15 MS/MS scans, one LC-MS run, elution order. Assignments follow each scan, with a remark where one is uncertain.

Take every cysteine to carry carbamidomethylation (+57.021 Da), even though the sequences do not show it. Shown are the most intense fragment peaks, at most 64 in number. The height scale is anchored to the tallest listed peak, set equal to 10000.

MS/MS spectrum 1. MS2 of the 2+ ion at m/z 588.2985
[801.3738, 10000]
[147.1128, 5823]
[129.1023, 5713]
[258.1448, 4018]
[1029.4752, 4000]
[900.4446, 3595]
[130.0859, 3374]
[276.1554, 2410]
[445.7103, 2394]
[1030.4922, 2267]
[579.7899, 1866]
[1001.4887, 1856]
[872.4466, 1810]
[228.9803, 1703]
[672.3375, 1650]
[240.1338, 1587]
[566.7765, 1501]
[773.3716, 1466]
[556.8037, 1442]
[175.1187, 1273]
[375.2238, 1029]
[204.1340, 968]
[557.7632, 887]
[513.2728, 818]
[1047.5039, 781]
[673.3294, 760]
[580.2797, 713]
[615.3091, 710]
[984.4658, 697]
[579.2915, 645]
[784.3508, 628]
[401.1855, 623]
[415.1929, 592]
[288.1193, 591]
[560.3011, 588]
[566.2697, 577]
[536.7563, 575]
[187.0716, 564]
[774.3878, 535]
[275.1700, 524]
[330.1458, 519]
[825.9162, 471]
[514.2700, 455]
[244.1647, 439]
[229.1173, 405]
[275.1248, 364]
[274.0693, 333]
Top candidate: REEVTGEVEK
Certainty: 98%
Fragment annotation:
m/z 129.1023: y1-H2O
m/z 130.0859: y1-NH3
m/z 147.1128: y1
m/z 187.0716: internal-GE
m/z 229.1173: internal-EV
m/z 258.1448: y2-H2O
m/z 276.1554: y2
m/z 288.1193: internal-TGE
m/z 375.2238: y3
m/z 401.1855: b7^2
m/z 415.1929: b3
m/z 579.2915: prec-H2O^2
m/z 579.7899: prec-NH3^2
m/z 615.3091: b5
m/z 672.3375: b6
m/z 784.3508: b7-NH3
m/z 801.3738: b7
m/z 872.4466: y8-H2O
m/z 900.4446: b8
m/z 1001.4887: y9-H2O
m/z 1029.4752: b9

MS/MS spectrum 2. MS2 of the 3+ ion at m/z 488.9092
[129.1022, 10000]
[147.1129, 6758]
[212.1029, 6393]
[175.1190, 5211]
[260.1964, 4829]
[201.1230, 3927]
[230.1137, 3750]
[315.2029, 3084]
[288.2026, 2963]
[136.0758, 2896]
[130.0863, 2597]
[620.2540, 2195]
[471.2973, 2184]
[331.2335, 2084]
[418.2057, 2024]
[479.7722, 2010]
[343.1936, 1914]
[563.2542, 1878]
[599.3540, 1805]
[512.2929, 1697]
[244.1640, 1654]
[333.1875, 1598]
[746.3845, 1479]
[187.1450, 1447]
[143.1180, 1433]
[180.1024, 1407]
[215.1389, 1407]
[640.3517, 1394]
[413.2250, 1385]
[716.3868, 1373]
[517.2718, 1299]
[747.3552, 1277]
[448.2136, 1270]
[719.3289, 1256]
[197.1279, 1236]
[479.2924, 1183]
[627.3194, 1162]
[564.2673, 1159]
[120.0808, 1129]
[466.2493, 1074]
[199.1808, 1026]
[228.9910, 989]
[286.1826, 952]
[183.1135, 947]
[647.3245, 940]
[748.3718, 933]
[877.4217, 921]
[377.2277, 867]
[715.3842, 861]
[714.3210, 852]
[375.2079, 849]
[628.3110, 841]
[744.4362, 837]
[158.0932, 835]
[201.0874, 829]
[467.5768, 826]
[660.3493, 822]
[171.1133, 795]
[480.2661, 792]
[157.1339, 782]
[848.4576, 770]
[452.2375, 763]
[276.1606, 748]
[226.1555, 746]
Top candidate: TIREVM[Oxidation]VGDDTGR
Certainty: 85%
Fragment annotation:
m/z 158.0932: y1-NH3
m/z 175.1190: y1
m/z 187.1450: a2
m/z 197.1279: b2-H2O
m/z 215.1389: b2
m/z 333.1875: y3
m/z 448.2136: y4
m/z 467.5768: prec-CH4SO^3
m/z 599.3540: b5
m/z 620.2540: y6
m/z 719.3289: y7
m/z 746.3845: b6

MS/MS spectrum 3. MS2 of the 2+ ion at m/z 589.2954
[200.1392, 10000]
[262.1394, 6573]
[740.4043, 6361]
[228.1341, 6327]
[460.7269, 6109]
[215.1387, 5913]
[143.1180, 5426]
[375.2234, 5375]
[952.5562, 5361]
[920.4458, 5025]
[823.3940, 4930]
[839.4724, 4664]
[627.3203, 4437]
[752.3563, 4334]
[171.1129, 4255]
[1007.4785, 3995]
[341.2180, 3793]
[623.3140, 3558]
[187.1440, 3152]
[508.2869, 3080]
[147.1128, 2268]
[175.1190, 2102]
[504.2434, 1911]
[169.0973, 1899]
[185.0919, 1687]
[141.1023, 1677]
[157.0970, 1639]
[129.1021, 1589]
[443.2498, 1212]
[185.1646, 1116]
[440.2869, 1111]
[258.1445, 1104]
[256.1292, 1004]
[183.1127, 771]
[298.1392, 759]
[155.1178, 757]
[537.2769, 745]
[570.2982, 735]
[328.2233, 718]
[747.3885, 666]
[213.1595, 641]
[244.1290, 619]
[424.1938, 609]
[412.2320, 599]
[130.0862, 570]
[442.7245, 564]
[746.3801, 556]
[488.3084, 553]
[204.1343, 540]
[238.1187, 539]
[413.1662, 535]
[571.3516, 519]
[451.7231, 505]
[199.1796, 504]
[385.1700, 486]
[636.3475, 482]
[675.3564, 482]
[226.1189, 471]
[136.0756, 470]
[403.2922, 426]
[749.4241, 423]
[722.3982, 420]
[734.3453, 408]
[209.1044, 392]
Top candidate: none found

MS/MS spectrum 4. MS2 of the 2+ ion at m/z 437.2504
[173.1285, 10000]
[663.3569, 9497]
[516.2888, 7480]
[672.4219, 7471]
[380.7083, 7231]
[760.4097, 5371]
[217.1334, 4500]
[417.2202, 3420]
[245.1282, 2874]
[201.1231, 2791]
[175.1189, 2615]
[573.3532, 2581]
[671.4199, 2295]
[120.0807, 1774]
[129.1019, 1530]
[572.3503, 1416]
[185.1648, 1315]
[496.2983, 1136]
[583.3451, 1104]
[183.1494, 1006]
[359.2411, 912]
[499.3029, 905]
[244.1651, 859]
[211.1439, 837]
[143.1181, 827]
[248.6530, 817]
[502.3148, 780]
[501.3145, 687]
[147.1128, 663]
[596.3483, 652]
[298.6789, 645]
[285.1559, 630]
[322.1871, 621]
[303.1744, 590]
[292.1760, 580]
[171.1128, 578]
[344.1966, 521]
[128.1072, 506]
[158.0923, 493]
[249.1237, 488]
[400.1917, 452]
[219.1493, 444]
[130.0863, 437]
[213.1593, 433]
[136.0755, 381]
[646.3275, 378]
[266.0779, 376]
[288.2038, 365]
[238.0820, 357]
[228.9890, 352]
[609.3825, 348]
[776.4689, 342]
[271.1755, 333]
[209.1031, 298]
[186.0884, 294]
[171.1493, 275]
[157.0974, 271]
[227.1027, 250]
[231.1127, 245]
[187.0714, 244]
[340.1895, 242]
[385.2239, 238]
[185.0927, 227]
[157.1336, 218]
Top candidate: IPFVNGAR
Certainty: 98%
Fragment annotation:
m/z 120.0807: imm F
m/z 158.0923: y1-NH3
m/z 175.1189: y1
m/z 183.1494: a2
m/z 211.1439: b2
m/z 217.1334: internal-PF-CO
m/z 245.1282: internal-PF
m/z 303.1744: y3
m/z 344.1966: internal-PFV
m/z 380.7083: y7^2
m/z 400.1917: y4-NH3
m/z 417.2202: y4
m/z 516.2888: y5
m/z 646.3275: y6-NH3
m/z 663.3569: y6
m/z 760.4097: y7

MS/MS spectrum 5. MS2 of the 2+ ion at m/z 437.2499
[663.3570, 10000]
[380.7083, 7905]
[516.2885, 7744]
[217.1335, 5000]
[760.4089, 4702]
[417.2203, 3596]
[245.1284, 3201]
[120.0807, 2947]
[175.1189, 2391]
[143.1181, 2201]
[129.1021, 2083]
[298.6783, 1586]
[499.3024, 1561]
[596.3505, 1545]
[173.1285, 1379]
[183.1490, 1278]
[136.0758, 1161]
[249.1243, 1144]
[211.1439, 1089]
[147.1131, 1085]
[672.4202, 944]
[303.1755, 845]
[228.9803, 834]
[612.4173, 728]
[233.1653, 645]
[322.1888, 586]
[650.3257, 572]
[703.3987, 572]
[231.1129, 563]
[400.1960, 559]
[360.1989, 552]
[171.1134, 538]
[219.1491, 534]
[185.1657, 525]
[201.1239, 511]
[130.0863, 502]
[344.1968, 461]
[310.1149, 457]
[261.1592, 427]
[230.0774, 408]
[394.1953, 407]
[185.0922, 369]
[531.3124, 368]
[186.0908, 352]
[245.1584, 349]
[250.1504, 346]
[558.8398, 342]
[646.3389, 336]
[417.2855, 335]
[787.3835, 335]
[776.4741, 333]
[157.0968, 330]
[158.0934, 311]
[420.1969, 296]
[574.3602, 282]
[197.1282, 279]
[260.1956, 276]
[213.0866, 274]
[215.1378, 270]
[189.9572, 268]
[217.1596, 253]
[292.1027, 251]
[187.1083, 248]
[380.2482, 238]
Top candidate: IPFVNGAR
Certainty: 95%
Fragment annotation:
m/z 120.0807: imm F
m/z 158.0934: y1-NH3
m/z 175.1189: y1
m/z 183.1490: a2
m/z 211.1439: b2
m/z 217.1335: internal-PF-CO
m/z 245.1284: internal-PF
m/z 303.1755: y3
m/z 344.1968: internal-PFV
m/z 380.7083: y7^2
m/z 400.1960: y4-NH3
m/z 417.2203: y4
m/z 516.2885: y5
m/z 663.3570: y6
m/z 760.4089: y7

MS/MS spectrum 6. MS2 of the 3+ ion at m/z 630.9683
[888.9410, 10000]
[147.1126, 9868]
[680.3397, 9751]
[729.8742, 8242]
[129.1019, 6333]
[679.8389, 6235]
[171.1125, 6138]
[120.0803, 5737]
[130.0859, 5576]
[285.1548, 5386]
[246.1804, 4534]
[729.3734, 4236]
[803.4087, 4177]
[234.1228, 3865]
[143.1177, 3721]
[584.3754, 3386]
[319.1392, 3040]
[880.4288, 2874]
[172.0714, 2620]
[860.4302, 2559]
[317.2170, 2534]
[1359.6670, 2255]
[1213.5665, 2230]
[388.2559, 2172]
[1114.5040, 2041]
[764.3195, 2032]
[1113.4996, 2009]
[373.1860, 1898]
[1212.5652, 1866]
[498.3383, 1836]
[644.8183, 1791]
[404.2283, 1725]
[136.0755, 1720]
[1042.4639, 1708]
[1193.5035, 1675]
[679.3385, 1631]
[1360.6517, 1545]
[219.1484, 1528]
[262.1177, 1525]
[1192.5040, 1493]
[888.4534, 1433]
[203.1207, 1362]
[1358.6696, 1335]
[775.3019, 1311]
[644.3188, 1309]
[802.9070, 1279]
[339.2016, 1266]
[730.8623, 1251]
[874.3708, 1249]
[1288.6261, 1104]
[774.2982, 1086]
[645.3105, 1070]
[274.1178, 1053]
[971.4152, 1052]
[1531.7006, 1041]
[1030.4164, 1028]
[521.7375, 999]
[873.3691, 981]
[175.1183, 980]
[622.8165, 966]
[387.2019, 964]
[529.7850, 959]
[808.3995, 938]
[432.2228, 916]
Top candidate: KEQYEVIHYDFYEK
Certainty: 35%
Fragment annotation:
m/z 120.0803: imm F
m/z 129.1019: y1-H2O
m/z 130.0859: y1-NH3
m/z 136.0755: imm Y
m/z 147.1126: y1
m/z 1114.5040: y8
m/z 1213.5665: y9
Another precursor seems to contribute: IGNFVANDSDRDPVAAVK, charge 3, m/z 629.99; its peaks: b2 171.1125, y2 246.1804, b3 285.1548, y3 317.2170, y4 388.2559, b4 432.2228, y6 584.3754

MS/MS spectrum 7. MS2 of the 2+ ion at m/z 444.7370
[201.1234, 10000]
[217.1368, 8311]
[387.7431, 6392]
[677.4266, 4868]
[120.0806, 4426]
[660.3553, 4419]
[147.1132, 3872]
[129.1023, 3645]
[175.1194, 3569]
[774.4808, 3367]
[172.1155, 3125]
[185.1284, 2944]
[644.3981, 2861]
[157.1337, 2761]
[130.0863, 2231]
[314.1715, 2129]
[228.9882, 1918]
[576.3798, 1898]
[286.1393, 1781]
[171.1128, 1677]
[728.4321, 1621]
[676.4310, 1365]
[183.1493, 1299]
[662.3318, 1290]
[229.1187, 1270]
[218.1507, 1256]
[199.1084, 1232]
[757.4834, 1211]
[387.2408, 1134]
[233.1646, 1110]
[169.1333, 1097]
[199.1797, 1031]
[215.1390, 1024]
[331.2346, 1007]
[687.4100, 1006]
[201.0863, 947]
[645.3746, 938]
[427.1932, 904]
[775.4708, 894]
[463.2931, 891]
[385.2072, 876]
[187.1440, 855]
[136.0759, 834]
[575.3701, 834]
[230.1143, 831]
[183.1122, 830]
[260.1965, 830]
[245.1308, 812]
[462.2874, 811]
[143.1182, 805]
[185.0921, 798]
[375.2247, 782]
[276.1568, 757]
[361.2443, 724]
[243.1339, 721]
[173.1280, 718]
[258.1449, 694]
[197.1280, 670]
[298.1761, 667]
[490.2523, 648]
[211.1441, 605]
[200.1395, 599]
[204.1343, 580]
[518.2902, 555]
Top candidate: VEGDLDLK
Certainty: 60%
Fragment annotation:
m/z 129.1023: y1-H2O
m/z 130.0863: y1-NH3
m/z 147.1132: y1
m/z 201.1234: a2
m/z 229.1187: b2
m/z 258.1449: a3
m/z 260.1965: y2
m/z 286.1393: b3
m/z 375.2247: y3
m/z 660.3553: y6

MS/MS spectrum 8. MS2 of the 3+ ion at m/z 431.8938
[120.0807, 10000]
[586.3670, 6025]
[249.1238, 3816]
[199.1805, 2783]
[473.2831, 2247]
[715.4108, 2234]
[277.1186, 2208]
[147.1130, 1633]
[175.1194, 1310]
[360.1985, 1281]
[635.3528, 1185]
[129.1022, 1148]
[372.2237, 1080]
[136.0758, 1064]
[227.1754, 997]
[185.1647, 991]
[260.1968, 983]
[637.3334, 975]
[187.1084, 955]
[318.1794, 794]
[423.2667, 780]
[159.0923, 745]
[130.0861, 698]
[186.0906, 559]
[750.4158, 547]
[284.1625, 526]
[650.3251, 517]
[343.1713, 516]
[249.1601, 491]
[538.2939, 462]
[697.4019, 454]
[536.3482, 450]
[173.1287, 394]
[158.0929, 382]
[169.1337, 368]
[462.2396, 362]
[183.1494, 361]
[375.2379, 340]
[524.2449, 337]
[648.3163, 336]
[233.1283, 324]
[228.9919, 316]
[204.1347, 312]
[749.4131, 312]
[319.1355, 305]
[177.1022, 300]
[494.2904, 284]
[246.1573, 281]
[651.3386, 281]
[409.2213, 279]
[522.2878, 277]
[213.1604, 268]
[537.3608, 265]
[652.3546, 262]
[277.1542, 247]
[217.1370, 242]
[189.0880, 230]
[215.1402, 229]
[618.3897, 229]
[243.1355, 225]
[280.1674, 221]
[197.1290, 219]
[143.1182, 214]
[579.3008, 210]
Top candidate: no reliable match

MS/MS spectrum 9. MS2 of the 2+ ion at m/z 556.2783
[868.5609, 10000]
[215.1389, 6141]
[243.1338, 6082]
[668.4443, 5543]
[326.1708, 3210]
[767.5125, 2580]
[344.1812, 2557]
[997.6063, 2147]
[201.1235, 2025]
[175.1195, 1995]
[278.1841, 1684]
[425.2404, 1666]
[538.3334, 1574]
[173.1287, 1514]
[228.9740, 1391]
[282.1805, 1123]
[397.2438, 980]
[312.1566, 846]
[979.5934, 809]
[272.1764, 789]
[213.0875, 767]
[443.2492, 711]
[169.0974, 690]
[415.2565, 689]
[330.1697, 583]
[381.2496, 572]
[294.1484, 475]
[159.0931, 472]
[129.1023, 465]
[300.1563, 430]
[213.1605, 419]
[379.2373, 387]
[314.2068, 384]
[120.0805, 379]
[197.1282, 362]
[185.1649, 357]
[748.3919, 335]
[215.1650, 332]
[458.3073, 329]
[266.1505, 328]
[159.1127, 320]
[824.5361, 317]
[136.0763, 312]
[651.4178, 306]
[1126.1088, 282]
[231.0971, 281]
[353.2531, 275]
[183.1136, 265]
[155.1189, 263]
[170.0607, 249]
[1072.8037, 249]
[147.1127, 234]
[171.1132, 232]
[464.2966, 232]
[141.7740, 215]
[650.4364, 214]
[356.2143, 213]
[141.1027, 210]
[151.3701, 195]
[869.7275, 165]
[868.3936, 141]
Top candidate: unassigned

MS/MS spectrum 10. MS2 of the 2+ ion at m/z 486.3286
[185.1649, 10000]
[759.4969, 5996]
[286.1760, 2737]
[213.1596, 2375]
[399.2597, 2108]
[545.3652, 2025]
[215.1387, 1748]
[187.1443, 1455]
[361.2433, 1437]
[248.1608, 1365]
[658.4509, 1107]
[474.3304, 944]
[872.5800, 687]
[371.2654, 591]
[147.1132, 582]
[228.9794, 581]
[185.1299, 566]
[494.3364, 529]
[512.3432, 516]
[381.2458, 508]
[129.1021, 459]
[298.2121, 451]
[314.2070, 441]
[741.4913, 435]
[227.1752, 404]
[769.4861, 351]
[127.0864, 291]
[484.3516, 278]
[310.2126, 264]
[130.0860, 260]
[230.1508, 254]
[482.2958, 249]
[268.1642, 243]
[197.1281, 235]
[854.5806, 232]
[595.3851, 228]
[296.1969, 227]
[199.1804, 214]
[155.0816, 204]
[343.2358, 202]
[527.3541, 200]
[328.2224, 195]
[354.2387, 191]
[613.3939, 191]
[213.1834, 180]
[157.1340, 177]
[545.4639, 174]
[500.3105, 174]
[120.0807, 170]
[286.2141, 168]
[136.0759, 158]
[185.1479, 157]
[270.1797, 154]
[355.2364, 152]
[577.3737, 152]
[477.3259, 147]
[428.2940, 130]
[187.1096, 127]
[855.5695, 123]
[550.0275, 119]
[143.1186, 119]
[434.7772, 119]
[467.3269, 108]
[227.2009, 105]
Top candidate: VLTLALLTK
Certainty: 99%
Fragment annotation:
m/z 129.1021: y1-H2O
m/z 130.0860: y1-NH3
m/z 147.1132: y1
m/z 157.1340: internal-LA-CO
m/z 185.1299: internal-LA
m/z 185.1649: a2
m/z 187.1443: internal-LT-CO
m/z 197.1281: internal-LT-H2O
m/z 199.1804: internal-LL-CO
m/z 213.1596: b2
m/z 215.1387: internal-LT
m/z 227.1752: internal-LL
m/z 230.1508: y2-H2O
m/z 248.1608: y2
m/z 268.1642: internal-TLA-H2O
m/z 286.1760: internal-TLA
m/z 286.2141: a3
m/z 296.1969: b3-H2O
m/z 298.2121: internal-LAL
m/z 310.2126: internal-LTL-H2O
m/z 314.2070: b3
m/z 328.2224: internal-LTL
m/z 343.2358: y3-H2O
m/z 361.2433: y3
m/z 399.2597: internal-LTLA
m/z 474.3304: y4
m/z 477.3259: prec-H2O^2
m/z 527.3541: y5-H2O
m/z 545.3652: y5
m/z 658.4509: y6
m/z 741.4913: y7-H2O
m/z 759.4969: y7
m/z 872.5800: y8

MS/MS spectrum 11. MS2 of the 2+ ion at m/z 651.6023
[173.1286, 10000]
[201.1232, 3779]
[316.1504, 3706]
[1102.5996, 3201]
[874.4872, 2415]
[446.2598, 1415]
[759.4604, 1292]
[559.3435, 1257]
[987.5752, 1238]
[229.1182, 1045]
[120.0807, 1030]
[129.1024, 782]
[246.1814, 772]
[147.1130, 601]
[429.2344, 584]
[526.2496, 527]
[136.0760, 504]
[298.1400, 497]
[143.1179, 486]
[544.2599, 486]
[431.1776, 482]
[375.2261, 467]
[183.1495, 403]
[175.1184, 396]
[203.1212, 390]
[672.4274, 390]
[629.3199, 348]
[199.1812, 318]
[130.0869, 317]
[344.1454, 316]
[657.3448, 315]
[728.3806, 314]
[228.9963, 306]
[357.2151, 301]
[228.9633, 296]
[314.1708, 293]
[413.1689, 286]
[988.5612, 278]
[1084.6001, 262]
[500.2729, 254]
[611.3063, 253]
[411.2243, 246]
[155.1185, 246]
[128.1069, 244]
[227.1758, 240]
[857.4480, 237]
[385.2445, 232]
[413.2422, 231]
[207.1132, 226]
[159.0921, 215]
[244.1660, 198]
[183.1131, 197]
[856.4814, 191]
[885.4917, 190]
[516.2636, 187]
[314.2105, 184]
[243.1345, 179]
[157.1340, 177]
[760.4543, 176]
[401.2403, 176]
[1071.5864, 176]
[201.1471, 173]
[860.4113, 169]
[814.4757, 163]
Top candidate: unknown
A peptide near this m/z would explain some peaks: SLDLDSIIAEVK, charge 2, m/z 651.86; its peaks: y1 147.1130, b2 201.1232, y2 246.1814, b3 316.1504, y3 375.2261, b4 429.2344, y4 446.2598, b5 544.2599, y5 559.3435, y6 672.4274, y7 759.4604, y8 874.4872, y9 987.5752, y10 1102.5996

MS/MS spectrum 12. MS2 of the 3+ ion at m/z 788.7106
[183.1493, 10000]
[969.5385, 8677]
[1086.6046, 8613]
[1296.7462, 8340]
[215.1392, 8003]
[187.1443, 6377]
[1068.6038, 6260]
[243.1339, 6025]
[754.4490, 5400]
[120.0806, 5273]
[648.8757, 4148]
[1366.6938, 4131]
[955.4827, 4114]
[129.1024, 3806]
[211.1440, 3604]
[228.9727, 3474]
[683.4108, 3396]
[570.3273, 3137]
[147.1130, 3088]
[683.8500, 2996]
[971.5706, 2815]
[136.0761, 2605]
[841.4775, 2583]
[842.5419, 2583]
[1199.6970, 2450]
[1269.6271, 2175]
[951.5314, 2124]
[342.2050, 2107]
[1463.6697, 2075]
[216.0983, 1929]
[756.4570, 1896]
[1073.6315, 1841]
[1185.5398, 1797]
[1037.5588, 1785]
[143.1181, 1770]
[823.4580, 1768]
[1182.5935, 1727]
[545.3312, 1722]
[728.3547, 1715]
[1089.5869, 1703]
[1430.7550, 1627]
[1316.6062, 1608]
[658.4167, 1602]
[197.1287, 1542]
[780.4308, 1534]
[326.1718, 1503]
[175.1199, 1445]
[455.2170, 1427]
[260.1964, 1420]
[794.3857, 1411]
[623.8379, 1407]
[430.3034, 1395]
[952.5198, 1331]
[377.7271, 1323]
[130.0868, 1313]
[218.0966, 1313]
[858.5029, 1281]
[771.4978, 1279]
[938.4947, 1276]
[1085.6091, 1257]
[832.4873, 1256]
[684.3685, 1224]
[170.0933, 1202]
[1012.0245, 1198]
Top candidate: TLFLGTMHFMDLYNYDINR
Certainty: 85%
Fragment annotation:
m/z 120.0806: imm F
m/z 136.0761: imm Y
m/z 175.1199: y1
m/z 187.1443: a2
m/z 197.1287: b2-H2O
m/z 215.1392: b2
m/z 794.3857: y6
m/z 1185.5398: y9
m/z 1316.6062: y10
m/z 1463.6697: y11

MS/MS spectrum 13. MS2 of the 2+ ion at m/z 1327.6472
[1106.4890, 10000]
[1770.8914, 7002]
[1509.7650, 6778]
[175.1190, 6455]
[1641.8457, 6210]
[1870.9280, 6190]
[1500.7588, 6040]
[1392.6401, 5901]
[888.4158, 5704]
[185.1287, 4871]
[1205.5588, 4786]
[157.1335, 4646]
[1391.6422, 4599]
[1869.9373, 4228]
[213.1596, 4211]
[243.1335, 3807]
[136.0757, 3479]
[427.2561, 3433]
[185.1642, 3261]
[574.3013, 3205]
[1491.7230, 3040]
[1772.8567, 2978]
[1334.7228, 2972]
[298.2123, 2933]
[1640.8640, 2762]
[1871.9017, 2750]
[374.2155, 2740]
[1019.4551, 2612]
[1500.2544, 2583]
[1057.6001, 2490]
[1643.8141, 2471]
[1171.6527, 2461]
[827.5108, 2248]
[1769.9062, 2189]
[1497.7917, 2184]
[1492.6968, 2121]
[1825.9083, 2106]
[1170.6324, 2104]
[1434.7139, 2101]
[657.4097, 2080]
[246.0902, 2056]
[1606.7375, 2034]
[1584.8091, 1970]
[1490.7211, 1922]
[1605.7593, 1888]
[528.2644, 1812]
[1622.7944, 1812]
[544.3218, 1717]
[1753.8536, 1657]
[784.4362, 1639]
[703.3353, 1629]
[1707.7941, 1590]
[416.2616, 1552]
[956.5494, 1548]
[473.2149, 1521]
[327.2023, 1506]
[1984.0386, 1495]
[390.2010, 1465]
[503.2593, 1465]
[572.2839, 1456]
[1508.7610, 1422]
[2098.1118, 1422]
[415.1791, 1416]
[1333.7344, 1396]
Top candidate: LVEMNEIYDIYDVTGEYYALLK
Certainty: 60%
Fragment annotation:
m/z 136.0757: imm Y
m/z 185.1642: a2
m/z 213.1596: b2
m/z 1434.7139: y12
m/z 1825.9083: y15

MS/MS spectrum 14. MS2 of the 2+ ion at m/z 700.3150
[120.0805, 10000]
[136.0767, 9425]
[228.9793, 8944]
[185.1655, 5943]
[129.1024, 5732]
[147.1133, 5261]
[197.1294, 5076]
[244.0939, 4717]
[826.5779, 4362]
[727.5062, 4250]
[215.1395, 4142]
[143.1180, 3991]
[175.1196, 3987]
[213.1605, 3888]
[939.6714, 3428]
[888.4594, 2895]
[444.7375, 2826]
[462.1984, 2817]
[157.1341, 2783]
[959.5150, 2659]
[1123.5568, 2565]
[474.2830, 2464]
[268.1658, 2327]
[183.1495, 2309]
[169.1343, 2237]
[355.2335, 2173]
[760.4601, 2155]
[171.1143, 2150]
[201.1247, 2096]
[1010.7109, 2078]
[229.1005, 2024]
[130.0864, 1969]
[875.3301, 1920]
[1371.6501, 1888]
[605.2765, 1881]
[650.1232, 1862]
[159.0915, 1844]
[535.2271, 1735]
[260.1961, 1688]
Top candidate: unknown

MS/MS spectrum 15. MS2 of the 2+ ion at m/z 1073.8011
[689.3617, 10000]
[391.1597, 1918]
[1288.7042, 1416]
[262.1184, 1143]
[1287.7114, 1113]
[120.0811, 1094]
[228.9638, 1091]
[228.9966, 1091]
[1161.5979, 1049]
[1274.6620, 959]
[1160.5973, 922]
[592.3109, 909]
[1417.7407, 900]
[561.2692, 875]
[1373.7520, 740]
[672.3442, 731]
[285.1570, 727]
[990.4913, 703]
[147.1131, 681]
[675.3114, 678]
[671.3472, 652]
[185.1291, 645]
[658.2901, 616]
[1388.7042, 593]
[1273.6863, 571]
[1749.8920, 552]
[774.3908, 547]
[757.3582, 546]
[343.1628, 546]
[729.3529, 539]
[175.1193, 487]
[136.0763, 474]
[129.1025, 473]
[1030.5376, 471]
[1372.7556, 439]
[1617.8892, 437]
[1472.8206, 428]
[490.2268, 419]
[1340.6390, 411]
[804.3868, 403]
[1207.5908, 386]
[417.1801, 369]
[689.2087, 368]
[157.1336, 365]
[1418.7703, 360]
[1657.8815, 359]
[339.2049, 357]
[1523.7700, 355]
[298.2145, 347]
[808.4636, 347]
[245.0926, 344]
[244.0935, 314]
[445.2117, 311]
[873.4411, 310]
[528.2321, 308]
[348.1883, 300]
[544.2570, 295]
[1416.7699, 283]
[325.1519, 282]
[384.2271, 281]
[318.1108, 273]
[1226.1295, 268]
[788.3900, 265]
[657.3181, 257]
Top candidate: not identified
A peptide near this m/z would explain some peaks: FNEVNAVVLGISVDPPFSNK, charge 2, m/z 1073.57; its peaks: y1 147.1131, b2 262.1184, y3 348.1883, b3 391.1597, b4 490.2268, y5 592.3109, b6 675.3114, y6 689.3617, y7 804.3868, b8 873.4411, y9 990.4913, y11 1160.5973, y12 1273.6863, y13 1372.7556

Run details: Sample conditions: organism: Metallosphaera javensis; material: whole cells; treatment: none (host monoculture). Digestion: trypsin. Recorded with HCD fragmentation (instrument: Orbitrap Exploris 480).